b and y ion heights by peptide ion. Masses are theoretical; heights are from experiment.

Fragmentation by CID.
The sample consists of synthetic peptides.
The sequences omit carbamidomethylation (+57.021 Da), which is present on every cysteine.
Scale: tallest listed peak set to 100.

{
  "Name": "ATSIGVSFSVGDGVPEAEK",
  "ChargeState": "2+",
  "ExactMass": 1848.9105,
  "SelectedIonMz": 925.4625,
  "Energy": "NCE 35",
  "msms": [
  {"Mz": 260.124, "int": 1, "annotation": "b3+"},
  {"Mz": 276.155, "int": 1, "annotation": "y2+"},
  {"Mz": 347.193, "int": 8, "annotation": "y3+"},
  {"Mz": 373.208, "int": 7, "annotation": "b4+"},
  {"Mz": 430.230, "int": 2, "annotation": "b5+"},
  {"Mz": 451.217, "int": 3, "annotation": "y9++"},
  {"Mz": 476.235, "int": 6, "annotation": "y4+"},
  {"Mz": 500.751, "int": 4, "annotation": "y10++"},
  {"Mz": 529.298, "int": 6, "annotation": "b6+"},
  {"Mz": 544.267, "int": 2, "annotation": "y11++"},
  {"Mz": 573.288, "int": 100, "annotation": "y5+"},
  {"Mz": 616.330, "int": 12, "annotation": "b7+"},
  {"Mz": 672.356, "int": 11, "annotation": "y6+"},
  {"Mz": 710.851, "int": 19, "annotation": "y14++"},
  {"Mz": 729.378, "int": 15, "annotation": "y7+"},
  {"Mz": 739.362, "int": 22, "annotation": "y15++"},
  {"Mz": 763.398, "int": 7, "annotation": "b8+"},
  {"Mz": 795.904, "int": 15, "annotation": "y16++"},
  {"Mz": 839.420, "int": 18, "annotation": "y17++"},
  {"Mz": 844.405, "int": 22, "annotation": "y8+"},
  {"Mz": 850.430, "int": 24, "annotation": "b9+"},
  {"Mz": 901.426, "int": 60, "annotation": "y9+"},
  {"Mz": 949.499, "int": 6, "annotation": "b10+"},
  {"Mz": 1000.495, "int": 18, "annotation": "y10+"},
  {"Mz": 1006.520, "int": 6, "annotation": "b11+"},
  {"Mz": 1087.527, "int": 29, "annotation": "y11+"},
  {"Mz": 1121.547, "int": 17, "annotation": "b12+"},
  {"Mz": 1178.569, "int": 10, "annotation": "b13+"},
  {"Mz": 1234.595, "int": 15, "annotation": "y12+"},
  {"Mz": 1277.637, "int": 50, "annotation": "b14+"},
  {"Mz": 1321.627, "int": 36, "annotation": "y13+"},
  {"Mz": 1374.690, "int": 3, "annotation": "b15+"},
  {"Mz": 1420.695, "int": 6, "annotation": "y14+"},
  {"Mz": 1477.717, "int": 21, "annotation": "y15+"},
  {"Mz": 1503.733, "int": 6, "annotation": "b16+"},
  {"Mz": 1574.770, "int": 8, "annotation": "b17+"},
  {"Mz": 1590.801, "int": 5, "annotation": "y16+"},
  {"Mz": 1703.812, "int": 9, "annotation": "b18+"}
]
}

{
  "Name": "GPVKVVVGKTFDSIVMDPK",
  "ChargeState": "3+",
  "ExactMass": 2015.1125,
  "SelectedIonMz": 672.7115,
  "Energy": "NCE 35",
  "msms": [
  {"Mz": 241.160, "int": 1, "annotation": "b5++"},
  {"Mz": 244.166, "int": 13, "annotation": "y2+"},
  {"Mz": 254.150, "int": 1, "annotation": "b3+"},
  {"Mz": 340.229, "int": 1, "annotation": "b7++"},
  {"Mz": 359.193, "int": 1, "annotation": "y3+"},
  {"Mz": 368.739, "int": 1, "annotation": "b8++"},
  {"Mz": 382.245, "int": 1, "annotation": "b4+"},
  {"Mz": 395.212, "int": 1, "annotation": "y7++"},
  {"Mz": 432.787, "int": 1, "annotation": "b9++"},
  {"Mz": 481.313, "int": 2, "annotation": "b5+"},
  {"Mz": 483.311, "int": 2, "annotation": "b10++"},
  {"Mz": 490.233, "int": 1, "annotation": "y4+"},
  {"Mz": 526.260, "int": 2, "annotation": "y9++"},
  {"Mz": 556.845, "int": 2, "annotation": "b11++"},
  {"Mz": 576.784, "int": 1, "annotation": "y10++"},
  {"Mz": 580.382, "int": 5, "annotation": "b6+"},
  {"Mz": 589.301, "int": 4, "annotation": "y5+"},
  {"Mz": 614.358, "int": 6, "annotation": "b12++"},
  {"Mz": 657.874, "int": 3, "annotation": "b13++"},
  {"Mz": 679.450, "int": 6, "annotation": "b7+"},
  {"Mz": 702.385, "int": 2, "annotation": "y6+"},
  {"Mz": 714.417, "int": 5, "annotation": "b14++"},
  {"Mz": 718.876, "int": 2, "annotation": "y13++"},
  {"Mz": 736.472, "int": 3, "annotation": "b8+"},
  {"Mz": 763.951, "int": 3, "annotation": "b15++"},
  {"Mz": 768.411, "int": 3, "annotation": "y14++"},
  {"Mz": 789.417, "int": 5, "annotation": "y7+"},
  {"Mz": 817.945, "int": 3, "annotation": "y15++"},
  {"Mz": 829.471, "int": 5, "annotation": "b16++"},
  {"Mz": 864.567, "int": 4, "annotation": "b9+"},
  {"Mz": 881.992, "int": 4, "annotation": "y16++"},
  {"Mz": 886.984, "int": 100, "annotation": "b17++"},
  {"Mz": 904.444, "int": 4, "annotation": "y8+"},
  {"Mz": 931.526, "int": 2, "annotation": "y17++"},
  {"Mz": 935.511, "int": 4, "annotation": "b18++"},
  {"Mz": 965.614, "int": 1, "annotation": "b10+"},
  {"Mz": 1051.513, "int": 2, "annotation": "y9+"},
  {"Mz": 1112.683, "int": 1, "annotation": "b11+"},
  {"Mz": 1152.561, "int": 2, "annotation": "y10+"},
  {"Mz": 1227.710, "int": 1, "annotation": "b12+"},
  {"Mz": 1280.656, "int": 1, "annotation": "y11+"},
  {"Mz": 1314.742, "int": 1, "annotation": "b13+"},
  {"Mz": 1337.677, "int": 1, "annotation": "y12+"},
  {"Mz": 1427.826, "int": 1, "annotation": "b14+"},
  {"Mz": 1436.745, "int": 1, "annotation": "y13+"}
]
}

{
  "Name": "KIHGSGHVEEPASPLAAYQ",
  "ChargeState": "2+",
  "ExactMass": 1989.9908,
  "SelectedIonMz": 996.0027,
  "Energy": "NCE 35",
  "msms": [
  {"Mz": 310.140, "int": 1, "annotation": "y2+"},
  {"Mz": 379.245, "int": 2, "annotation": "b3+"},
  {"Mz": 381.177, "int": 1, "annotation": "y3+"},
  {"Mz": 436.267, "int": 1, "annotation": "b4+"},
  {"Mz": 452.214, "int": 1, "annotation": "y4+"},
  {"Mz": 523.299, "int": 1, "annotation": "b5+"},
  {"Mz": 565.298, "int": 1, "annotation": "y5+"},
  {"Mz": 580.320, "int": 1, "annotation": "b6+"},
  {"Mz": 586.296, "int": 1, "annotation": "b11++"},
  {"Mz": 662.351, "int": 18, "annotation": "y6+"},
  {"Mz": 665.331, "int": 2, "annotation": "b13++"},
  {"Mz": 706.346, "int": 1, "annotation": "y13++"},
  {"Mz": 713.857, "int": 1, "annotation": "b14++"},
  {"Mz": 717.379, "int": 3, "annotation": "b7+"},
  {"Mz": 734.857, "int": 1, "annotation": "y14++"},
  {"Mz": 749.383, "int": 6, "annotation": "y7+"},
  {"Mz": 770.399, "int": 6, "annotation": "b15++"},
  {"Mz": 778.373, "int": 1, "annotation": "y15++"},
  {"Mz": 805.918, "int": 25, "annotation": "b16++"},
  {"Mz": 806.884, "int": 3, "annotation": "y16++"},
  {"Mz": 816.448, "int": 8, "annotation": "b8+"},
  {"Mz": 820.420, "int": 1, "annotation": "y8+"},
  {"Mz": 841.436, "int": 58, "annotation": "b17++"},
  {"Mz": 875.413, "int": 5, "annotation": "y17++"},
  {"Mz": 917.473, "int": 30, "annotation": "y9+"},
  {"Mz": 922.968, "int": 100, "annotation": "b18++"},
  {"Mz": 931.955, "int": 5, "annotation": "y18++"},
  {"Mz": 945.490, "int": 11, "annotation": "b9+"},
  {"Mz": 1046.515, "int": 4, "annotation": "y10+"},
  {"Mz": 1074.533, "int": 37, "annotation": "b10+"},
  {"Mz": 1171.585, "int": 1, "annotation": "b11+"},
  {"Mz": 1175.558, "int": 3, "annotation": "y11+"},
  {"Mz": 1242.623, "int": 10, "annotation": "b12+"},
  {"Mz": 1274.626, "int": 2, "annotation": "y12+"},
  {"Mz": 1329.655, "int": 19, "annotation": "b13+"},
  {"Mz": 1411.685, "int": 1, "annotation": "y13+"},
  {"Mz": 1426.707, "int": 1, "annotation": "b14+"},
  {"Mz": 1468.707, "int": 1, "annotation": "y14+"},
  {"Mz": 1539.791, "int": 5, "annotation": "b15+"},
  {"Mz": 1555.739, "int": 1, "annotation": "y15+"},
  {"Mz": 1610.828, "int": 2, "annotation": "b16+"},
  {"Mz": 1612.760, "int": 4, "annotation": "y16+"},
  {"Mz": 1681.866, "int": 3, "annotation": "b17+"},
  {"Mz": 1749.819, "int": 1, "annotation": "y17+"},
  {"Mz": 1844.929, "int": 1, "annotation": "b18+"},
  {"Mz": 1862.903, "int": 1, "annotation": "y18+"}
]
}

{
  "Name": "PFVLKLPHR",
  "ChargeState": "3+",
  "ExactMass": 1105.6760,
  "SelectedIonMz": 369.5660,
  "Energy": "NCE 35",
  "msms": [
  {"Mz": 156.593, "int": 4, "annotation": "y2++"},
  {"Mz": 175.119, "int": 13, "annotation": "y1+"},
  {"Mz": 205.119, "int": 42, "annotation": "y3++"},
  {"Mz": 245.128, "int": 19, "annotation": "b2+"},
  {"Mz": 261.661, "int": 27, "annotation": "y4++"},
  {"Mz": 293.192, "int": 2, "annotation": "b5++"},
  {"Mz": 312.178, "int": 9, "annotation": "y2+"},
  {"Mz": 325.708, "int": 8, "annotation": "y5++"},
  {"Mz": 344.197, "int": 12, "annotation": "b3+"},
  {"Mz": 349.734, "int": 54, "annotation": "b6++"},
  {"Mz": 382.250, "int": 15, "annotation": "y6++"},
  {"Mz": 398.260, "int": 1, "annotation": "b7++"},
  {"Mz": 409.231, "int": 88, "annotation": "y3+"},
  {"Mz": 431.785, "int": 95, "annotation": "y7++"},
  {"Mz": 457.281, "int": 11, "annotation": "b4+"},
  {"Mz": 466.789, "int": 10, "annotation": "b8++"},
  {"Mz": 505.319, "int": 100, "annotation": "y8++"},
  {"Mz": 522.315, "int": 11, "annotation": "y4+"},
  {"Mz": 585.376, "int": 12, "annotation": "b5+"},
  {"Mz": 650.410, "int": 4, "annotation": "y5+"},
  {"Mz": 698.460, "int": 6, "annotation": "b6+"},
  {"Mz": 763.494, "int": 1, "annotation": "y6+"},
  {"Mz": 862.562, "int": 1, "annotation": "y7+"}
]
}

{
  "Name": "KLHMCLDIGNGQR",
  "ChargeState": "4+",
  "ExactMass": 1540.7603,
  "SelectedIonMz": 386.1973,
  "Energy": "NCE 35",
  "msms": [
  {"Mz": 127.087, "int": 1, "annotation": "b3+++"},
  {"Mz": 152.092, "int": 1, "annotation": "y2++"},
  {"Mz": 175.119, "int": 12, "annotation": "y1+"},
  {"Mz": 180.603, "int": 1, "annotation": "y3++"},
  {"Mz": 190.126, "int": 1, "annotation": "b3++"},
  {"Mz": 224.110, "int": 1, "annotation": "b5+++"},
  {"Mz": 237.625, "int": 12, "annotation": "y4++"},
  {"Mz": 242.186, "int": 4, "annotation": "b2+"},
  {"Mz": 255.646, "int": 2, "annotation": "b4++"},
  {"Mz": 266.135, "int": 3, "annotation": "y5++"},
  {"Mz": 300.147, "int": 6, "annotation": "b7+++"},
  {"Mz": 303.178, "int": 9, "annotation": "y2+"},
  {"Mz": 335.662, "int": 4, "annotation": "b5++"},
  {"Mz": 337.842, "int": 8, "annotation": "b8+++"},
  {"Mz": 356.849, "int": 48, "annotation": "b9+++"},
  {"Mz": 360.199, "int": 23, "annotation": "y3+"},
  {"Mz": 379.245, "int": 11, "annotation": "b3+"},
  {"Mz": 380.191, "int": 16, "annotation": "y7++"},
  {"Mz": 392.204, "int": 2, "annotation": "b6++"},
  {"Mz": 394.863, "int": 12, "annotation": "b10+++"},
  {"Mz": 413.871, "int": 11, "annotation": "b11+++"},
  {"Mz": 434.201, "int": 3, "annotation": "y11+++"},
  {"Mz": 436.733, "int": 18, "annotation": "y8++"},
  {"Mz": 449.717, "int": 100, "annotation": "b7++"},
  {"Mz": 474.242, "int": 13, "annotation": "y4+"},
  {"Mz": 506.259, "int": 60, "annotation": "b8++"},
  {"Mz": 510.286, "int": 2, "annotation": "b4+"},
  {"Mz": 531.263, "int": 7, "annotation": "y5+"},
  {"Mz": 534.770, "int": 43, "annotation": "b9++"},
  {"Mz": 591.792, "int": 3, "annotation": "b10++"},
  {"Mz": 620.302, "int": 2, "annotation": "b11++"},
  {"Mz": 644.347, "int": 4, "annotation": "y6+"},
  {"Mz": 670.316, "int": 1, "annotation": "b5+"},
  {"Mz": 684.332, "int": 1, "annotation": "b12++"},
  {"Mz": 707.340, "int": 1, "annotation": "y12++"},
  {"Mz": 759.374, "int": 1, "annotation": "y7+"},
  {"Mz": 783.400, "int": 1, "annotation": "b6+"},
  {"Mz": 898.427, "int": 1, "annotation": "b7+"}
]
}

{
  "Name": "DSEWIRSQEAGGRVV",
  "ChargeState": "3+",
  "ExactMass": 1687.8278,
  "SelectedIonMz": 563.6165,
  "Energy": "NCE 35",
  "msms": [
  {"Mz": 187.132, "int": 1, "annotation": "y3++"},
  {"Mz": 203.066, "int": 2, "annotation": "b2+"},
  {"Mz": 217.155, "int": 1, "annotation": "y2+"},
  {"Mz": 244.153, "int": 1, "annotation": "y5++"},
  {"Mz": 279.672, "int": 4, "annotation": "y6++"},
  {"Mz": 332.109, "int": 8, "annotation": "b3+"},
  {"Mz": 344.193, "int": 2, "annotation": "y7++"},
  {"Mz": 373.256, "int": 2, "annotation": "y3+"},
  {"Mz": 394.190, "int": 2, "annotation": "b6++"},
  {"Mz": 408.222, "int": 2, "annotation": "y8++"},
  {"Mz": 430.277, "int": 12, "annotation": "y4+"},
  {"Mz": 437.706, "int": 2, "annotation": "b7++"},
  {"Mz": 451.738, "int": 10, "annotation": "y9++"},
  {"Mz": 487.299, "int": 62, "annotation": "y5+"},
  {"Mz": 501.736, "int": 18, "annotation": "b8++"},
  {"Mz": 518.188, "int": 21, "annotation": "b4+"},
  {"Mz": 529.789, "int": 88, "annotation": "y10++"},
  {"Mz": 558.336, "int": 17, "annotation": "y6+"},
  {"Mz": 566.257, "int": 1, "annotation": "b9++"},
  {"Mz": 586.331, "int": 100, "annotation": "y11++"},
  {"Mz": 601.775, "int": 32, "annotation": "b10++"},
  {"Mz": 630.286, "int": 10, "annotation": "b11++"},
  {"Mz": 631.272, "int": 19, "annotation": "b5+"},
  {"Mz": 658.797, "int": 1, "annotation": "b12++"},
  {"Mz": 679.370, "int": 52, "annotation": "y12++"},
  {"Mz": 687.378, "int": 20, "annotation": "y7+"},
  {"Mz": 736.847, "int": 4, "annotation": "b13++"},
  {"Mz": 743.892, "int": 28, "annotation": "y13++"},
  {"Mz": 786.382, "int": 14, "annotation": "b14++"},
  {"Mz": 787.373, "int": 11, "annotation": "b6+"},
  {"Mz": 787.408, "int": 11, "annotation": "y14++"},
  {"Mz": 815.437, "int": 1, "annotation": "y8+"},
  {"Mz": 874.405, "int": 2, "annotation": "b7+"},
  {"Mz": 902.469, "int": 2, "annotation": "y9+"},
  {"Mz": 1002.464, "int": 4, "annotation": "b8+"},
  {"Mz": 1058.570, "int": 1, "annotation": "y10+"},
  {"Mz": 1131.506, "int": 1, "annotation": "b9+"}
]
}

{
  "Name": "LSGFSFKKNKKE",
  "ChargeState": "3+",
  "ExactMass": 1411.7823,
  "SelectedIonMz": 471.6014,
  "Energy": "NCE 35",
  "msms": [
  {"Mz": 148.060, "int": 1, "annotation": "y1+"},
  {"Mz": 201.123, "int": 7, "annotation": "b2+"},
  {"Mz": 258.145, "int": 1, "annotation": "b3+"},
  {"Mz": 276.155, "int": 2, "annotation": "y2+"},
  {"Mz": 323.698, "int": 1, "annotation": "y5++"},
  {"Mz": 384.208, "int": 1, "annotation": "b7++"},
  {"Mz": 387.745, "int": 1, "annotation": "y6++"},
  {"Mz": 404.250, "int": 1, "annotation": "y3+"},
  {"Mz": 405.213, "int": 3, "annotation": "b4+"},
  {"Mz": 448.255, "int": 1, "annotation": "b8++"},
  {"Mz": 461.279, "int": 1, "annotation": "y7++"},
  {"Mz": 492.245, "int": 1, "annotation": "b5+"},
  {"Mz": 504.795, "int": 6, "annotation": "y8++"},
  {"Mz": 505.277, "int": 6, "annotation": "b9++"},
  {"Mz": 518.293, "int": 1, "annotation": "y4+"},
  {"Mz": 569.324, "int": 2, "annotation": "b10++"},
  {"Mz": 578.330, "int": 5, "annotation": "y9++"},
  {"Mz": 633.372, "int": 11, "annotation": "b11++"},
  {"Mz": 639.314, "int": 1, "annotation": "b6+"},
  {"Mz": 650.356, "int": 100, "annotation": "y11++"},
  {"Mz": 767.409, "int": 1, "annotation": "b7+"},
  {"Mz": 774.483, "int": 1, "annotation": "y6+"},
  {"Mz": 895.504, "int": 1, "annotation": "b8+"},
  {"Mz": 921.552, "int": 1, "annotation": "y7+"},
  {"Mz": 1137.641, "int": 1, "annotation": "b10+"}
]
}